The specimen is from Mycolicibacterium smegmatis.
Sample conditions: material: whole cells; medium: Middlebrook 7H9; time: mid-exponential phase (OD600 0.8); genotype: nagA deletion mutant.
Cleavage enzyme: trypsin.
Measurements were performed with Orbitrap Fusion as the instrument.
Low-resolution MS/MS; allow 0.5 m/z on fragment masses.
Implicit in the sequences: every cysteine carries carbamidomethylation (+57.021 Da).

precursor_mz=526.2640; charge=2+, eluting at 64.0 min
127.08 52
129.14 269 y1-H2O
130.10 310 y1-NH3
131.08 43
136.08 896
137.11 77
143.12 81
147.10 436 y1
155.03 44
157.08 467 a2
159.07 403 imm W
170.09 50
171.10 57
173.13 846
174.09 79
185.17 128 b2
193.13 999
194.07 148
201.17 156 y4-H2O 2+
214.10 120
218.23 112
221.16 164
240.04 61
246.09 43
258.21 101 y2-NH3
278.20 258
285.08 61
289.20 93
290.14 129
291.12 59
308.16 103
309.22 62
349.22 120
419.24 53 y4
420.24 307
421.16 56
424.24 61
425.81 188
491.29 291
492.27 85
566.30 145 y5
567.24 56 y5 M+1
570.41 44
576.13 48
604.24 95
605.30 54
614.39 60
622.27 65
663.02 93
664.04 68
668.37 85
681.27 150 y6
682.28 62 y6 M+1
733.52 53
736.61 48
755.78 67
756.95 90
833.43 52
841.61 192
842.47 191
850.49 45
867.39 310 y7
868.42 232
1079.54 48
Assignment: AIWDFSGQK
Certainty: 99%
Not ruled out: n/a
Precursor error: +0.0 ppm | Share of listed intensity explained: 29% | Bond coverage: 5 of 8 | Source protein: Formamidase (MSMEI_4264, I7FH52) | Neutral mass: 1050.513 Da | Residues whose order the peaks leave open: A1-I2, S6-Q8